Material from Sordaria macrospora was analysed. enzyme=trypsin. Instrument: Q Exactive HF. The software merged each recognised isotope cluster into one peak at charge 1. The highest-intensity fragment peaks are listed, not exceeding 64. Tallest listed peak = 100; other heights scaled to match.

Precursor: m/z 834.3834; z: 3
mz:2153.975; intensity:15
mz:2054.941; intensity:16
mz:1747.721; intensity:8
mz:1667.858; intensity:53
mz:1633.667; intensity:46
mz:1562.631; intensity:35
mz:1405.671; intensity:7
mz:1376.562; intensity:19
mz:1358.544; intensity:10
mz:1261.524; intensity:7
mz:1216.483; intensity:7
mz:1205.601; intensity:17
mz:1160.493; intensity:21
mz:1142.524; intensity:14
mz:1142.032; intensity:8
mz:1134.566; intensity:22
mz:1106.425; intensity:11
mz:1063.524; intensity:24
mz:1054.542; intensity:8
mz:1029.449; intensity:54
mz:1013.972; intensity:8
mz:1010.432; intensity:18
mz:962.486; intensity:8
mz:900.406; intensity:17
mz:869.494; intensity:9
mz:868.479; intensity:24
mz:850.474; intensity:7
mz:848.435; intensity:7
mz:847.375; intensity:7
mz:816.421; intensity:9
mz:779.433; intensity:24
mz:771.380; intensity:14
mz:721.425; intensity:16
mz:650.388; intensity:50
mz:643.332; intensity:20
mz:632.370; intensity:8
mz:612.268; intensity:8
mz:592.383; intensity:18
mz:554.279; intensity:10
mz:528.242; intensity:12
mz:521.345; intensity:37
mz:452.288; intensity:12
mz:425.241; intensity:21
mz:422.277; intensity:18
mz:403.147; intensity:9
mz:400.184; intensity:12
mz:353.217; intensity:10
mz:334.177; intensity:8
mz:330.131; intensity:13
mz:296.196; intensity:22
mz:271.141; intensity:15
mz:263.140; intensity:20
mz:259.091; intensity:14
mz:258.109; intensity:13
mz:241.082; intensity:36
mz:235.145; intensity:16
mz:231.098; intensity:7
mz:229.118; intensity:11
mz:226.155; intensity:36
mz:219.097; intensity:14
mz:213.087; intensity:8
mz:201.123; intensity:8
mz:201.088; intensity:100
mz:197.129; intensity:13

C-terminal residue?
The residue is alanine (A).

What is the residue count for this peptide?
It contains 24 residues.

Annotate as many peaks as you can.
197.129,internal PV
201.088,y2-H2O+
201.123,internal VE-CO
219.097,y2+
226.155,internal PK
229.118,internal VE
231.098,internal EE-CO
241.082,internal EE-H2O
258.109,internal QE
259.091,internal EE
271.141,b3+
296.196,internal PVV
330.131,y3-H2O+
400.184,b4+
403.147,internal TDAD
422.277,internal PKPV
425.241,internal PVVE
521.345,internal PKPVV
528.242,b6+
554.279,internal PVVEE
643.332,y6+
650.388,internal PKPVVE
850.474,y8-H2O+
868.479,y8+
900.406,b9+
1013.972,y19-H2O++
1029.449,b10+
1054.542,y10+
1142.032,b22++
1142.524,b22++ M+1
1160.493,b11+
1261.524,b12+
1358.544,b13-H2O+
1376.562,b13+
1562.631,b15+
1633.667,b16+
2054.941,b20+

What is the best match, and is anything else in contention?
#1 AAQEGAKDEEMTDADAPKPVVEEA (confidence 0.99)

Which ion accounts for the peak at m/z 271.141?
The m/z 271.141 peak is b3+, meaning the first 3 residues (AAQ), charge 1+.

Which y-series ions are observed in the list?
y2, y6, y8 and y10.

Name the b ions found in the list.
b3, b4, b6, b9, b10, b11, b12, b13, b15, b16, b20 and b22.